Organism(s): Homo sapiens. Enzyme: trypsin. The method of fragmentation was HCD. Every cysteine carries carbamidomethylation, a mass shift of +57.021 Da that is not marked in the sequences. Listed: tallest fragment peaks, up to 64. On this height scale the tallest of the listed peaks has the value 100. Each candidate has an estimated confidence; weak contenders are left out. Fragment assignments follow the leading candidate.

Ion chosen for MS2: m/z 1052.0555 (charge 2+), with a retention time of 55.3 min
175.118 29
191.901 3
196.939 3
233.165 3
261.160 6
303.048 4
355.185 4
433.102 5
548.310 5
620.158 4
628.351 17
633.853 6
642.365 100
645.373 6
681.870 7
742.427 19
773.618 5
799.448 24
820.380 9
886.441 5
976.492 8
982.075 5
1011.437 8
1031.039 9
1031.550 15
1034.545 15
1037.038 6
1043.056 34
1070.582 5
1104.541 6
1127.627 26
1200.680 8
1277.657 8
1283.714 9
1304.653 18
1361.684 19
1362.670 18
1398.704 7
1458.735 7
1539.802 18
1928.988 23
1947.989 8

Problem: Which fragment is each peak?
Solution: 642.365 is y12^2+ | 1043.056 is parent-H2O^2+ | 175.118 is y1 | 1127.627 is y11 | 799.448 is y7 | 1928.988 is b19 | 1361.684 is b14 | 742.427 is y6 | 1304.653 is b13 | 1539.802 is y15-NH3 | 628.351 is y5-NH3 | 1283.714 is y12 | 820.380 is b8 | 976.492 is b9 | 1458.735 is b15 | 1104.541 is b11 | 261.160 is b2 | 645.373 is y5 | 633.853 is y12-NH3^2+ | 1070.582 is y10 | 886.441 is y17^2+ | 548.310 is y4 | 233.165 is a2

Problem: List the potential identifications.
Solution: FLASQSADRGASLGPPPYLR
Certainty: firm, 99%

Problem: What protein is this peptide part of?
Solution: Autism susceptibility gene 2 protein (AUTS2, Q8WXX7), residues 502 to 521.

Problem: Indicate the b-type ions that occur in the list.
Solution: b2, b8, b9, b11, b13, b14, b15 and b19.

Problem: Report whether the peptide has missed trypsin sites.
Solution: Missed cleavages: 1; C-terminal to R9.